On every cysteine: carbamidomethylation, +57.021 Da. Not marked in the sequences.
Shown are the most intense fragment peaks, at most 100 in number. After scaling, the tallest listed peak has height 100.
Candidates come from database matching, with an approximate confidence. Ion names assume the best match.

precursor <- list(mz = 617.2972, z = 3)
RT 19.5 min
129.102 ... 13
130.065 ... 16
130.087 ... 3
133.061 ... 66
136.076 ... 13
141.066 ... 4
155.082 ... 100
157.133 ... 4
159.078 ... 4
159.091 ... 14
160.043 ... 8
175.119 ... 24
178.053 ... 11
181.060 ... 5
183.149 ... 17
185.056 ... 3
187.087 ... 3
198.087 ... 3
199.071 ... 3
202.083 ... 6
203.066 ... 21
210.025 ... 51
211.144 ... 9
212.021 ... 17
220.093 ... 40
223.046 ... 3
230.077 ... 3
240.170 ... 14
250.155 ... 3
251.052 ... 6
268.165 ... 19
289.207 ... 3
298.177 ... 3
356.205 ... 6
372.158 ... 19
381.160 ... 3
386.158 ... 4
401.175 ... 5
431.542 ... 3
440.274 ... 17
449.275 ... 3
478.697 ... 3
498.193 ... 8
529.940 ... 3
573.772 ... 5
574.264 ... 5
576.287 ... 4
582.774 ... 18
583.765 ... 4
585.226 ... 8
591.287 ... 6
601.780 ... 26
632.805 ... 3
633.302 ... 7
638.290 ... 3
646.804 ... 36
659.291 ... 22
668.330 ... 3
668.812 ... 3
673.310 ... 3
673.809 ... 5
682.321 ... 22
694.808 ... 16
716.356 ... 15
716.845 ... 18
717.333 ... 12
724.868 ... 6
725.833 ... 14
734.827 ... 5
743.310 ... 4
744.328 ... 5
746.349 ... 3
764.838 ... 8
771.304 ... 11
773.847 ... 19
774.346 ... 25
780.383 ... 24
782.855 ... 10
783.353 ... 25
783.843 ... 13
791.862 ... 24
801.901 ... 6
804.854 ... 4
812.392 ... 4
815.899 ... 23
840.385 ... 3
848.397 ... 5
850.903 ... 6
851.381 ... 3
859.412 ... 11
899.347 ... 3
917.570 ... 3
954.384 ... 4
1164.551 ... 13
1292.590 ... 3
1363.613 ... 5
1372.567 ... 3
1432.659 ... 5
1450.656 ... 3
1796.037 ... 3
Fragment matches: 133.061 [y1], 155.082 [b2], 202.083 [y2-H2O], 203.066 [y2-NH3], 220.093 [y2], 240.170 [a3], 250.155 [b3-H2O], 268.165 [b3], 298.177 [int. PLS], 401.175 [y4-H2O], 716.356 [b14^2+], 734.827 [y14-NH3^2+], 780.383 [b15^2+], 782.855 [y15-H2O^2+], 783.353 [y15-NH3^2+], 791.862 [y15^2+], 815.899 [b16^2+], 848.397 [y16^2+], 850.903 [b17-NH3^2+], 859.412 [b17^2+], 1372.567 [y13]
Top candidate: GPLPLSSQHRGDADQASN
Confidence: very likely, 90%
Modifications: none | Formula: C75H120N26O29 | Calculated mass: 1848.8715 Da | Precursor mass error: -0.9 ppm | Matched intensity: 38% | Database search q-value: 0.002 | From protein: Matrin-3 (MATR3, P43243) | Location: 93-110 | Protein's organism: Homo sapiens | Stretches of unproven order: G1-P2, P4-L5, S6-D14

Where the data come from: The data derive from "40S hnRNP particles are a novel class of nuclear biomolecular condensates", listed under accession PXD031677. Species of origin: Homo sapiens. Cleaved with trypsin.